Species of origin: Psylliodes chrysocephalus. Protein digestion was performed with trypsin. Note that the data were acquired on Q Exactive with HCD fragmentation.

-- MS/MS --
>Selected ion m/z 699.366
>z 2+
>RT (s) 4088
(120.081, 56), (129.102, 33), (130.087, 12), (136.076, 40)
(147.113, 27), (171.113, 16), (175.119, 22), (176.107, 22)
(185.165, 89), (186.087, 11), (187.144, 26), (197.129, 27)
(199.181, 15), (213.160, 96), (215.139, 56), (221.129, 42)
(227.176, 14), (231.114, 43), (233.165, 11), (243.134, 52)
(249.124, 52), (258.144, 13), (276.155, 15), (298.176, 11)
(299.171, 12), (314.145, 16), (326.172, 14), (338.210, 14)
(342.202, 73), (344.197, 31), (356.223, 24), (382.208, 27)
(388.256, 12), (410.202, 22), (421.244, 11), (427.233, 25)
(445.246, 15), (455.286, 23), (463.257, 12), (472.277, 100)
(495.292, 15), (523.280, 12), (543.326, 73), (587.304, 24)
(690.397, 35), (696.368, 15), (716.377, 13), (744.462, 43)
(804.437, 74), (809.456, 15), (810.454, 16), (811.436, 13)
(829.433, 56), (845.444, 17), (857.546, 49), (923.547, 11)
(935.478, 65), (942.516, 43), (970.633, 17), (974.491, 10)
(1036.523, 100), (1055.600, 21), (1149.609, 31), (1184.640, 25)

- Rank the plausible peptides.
  FTITMNFPSLAR
Estimated probability: 99%

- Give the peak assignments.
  {"175.119": "y1", "543.326": "y5", "690.397": "y6", "804.437": "y7", "935.478": "y8", "1036.523": "y9", "1149.609": "y10", "249.124": "b2", "463.257": "b4", "231.114": "b2-H2O", "344.197": "b3-H2O", "445.246": "b4-H2O", "221.129": "a2", "298.176": "int(PSL)", "120.081": "immonium F"}
Another precursor seems to contribute: LGANAILGVSLAVAK (2+, m/z 698.93): y1 147.113, b2 171.113, y4 388.256, b5 427.233, y8 744.462, y9 857.546, y10 970.633